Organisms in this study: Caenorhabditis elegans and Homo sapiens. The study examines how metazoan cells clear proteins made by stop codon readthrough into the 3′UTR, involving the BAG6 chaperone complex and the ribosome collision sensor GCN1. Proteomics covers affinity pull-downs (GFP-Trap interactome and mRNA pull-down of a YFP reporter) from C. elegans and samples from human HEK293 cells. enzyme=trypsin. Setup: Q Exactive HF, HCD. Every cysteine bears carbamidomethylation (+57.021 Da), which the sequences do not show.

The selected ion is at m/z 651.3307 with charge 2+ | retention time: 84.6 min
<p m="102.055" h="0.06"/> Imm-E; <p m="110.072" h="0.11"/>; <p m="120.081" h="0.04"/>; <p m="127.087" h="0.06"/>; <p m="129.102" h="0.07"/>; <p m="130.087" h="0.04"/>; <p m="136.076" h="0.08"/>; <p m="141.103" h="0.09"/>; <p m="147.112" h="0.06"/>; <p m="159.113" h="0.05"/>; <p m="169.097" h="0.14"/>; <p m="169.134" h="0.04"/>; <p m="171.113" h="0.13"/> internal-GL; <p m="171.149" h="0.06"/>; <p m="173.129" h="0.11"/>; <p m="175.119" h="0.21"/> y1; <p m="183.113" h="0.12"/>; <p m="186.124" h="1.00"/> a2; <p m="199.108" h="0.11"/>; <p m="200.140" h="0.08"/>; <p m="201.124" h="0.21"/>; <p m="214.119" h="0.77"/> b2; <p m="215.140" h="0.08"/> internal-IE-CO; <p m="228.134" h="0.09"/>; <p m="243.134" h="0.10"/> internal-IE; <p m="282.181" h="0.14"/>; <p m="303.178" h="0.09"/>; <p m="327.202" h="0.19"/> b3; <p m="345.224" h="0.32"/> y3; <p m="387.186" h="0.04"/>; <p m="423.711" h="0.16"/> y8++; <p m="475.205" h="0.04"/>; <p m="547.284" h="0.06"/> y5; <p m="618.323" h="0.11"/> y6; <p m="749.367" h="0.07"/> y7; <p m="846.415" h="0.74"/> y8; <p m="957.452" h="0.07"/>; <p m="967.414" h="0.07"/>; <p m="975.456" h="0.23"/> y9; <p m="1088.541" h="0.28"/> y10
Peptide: NVIEPMASDGLR [very high, 99%]
Modified residues: none; Formula: C54H92N16O19S; Theoretical neutral mass: 1300.6445 Da; Share of listed intensity explained: 69%; Cleavages seen: 8 of 11; From protein: Calcium-transporting ATPase (mca-2, O76833)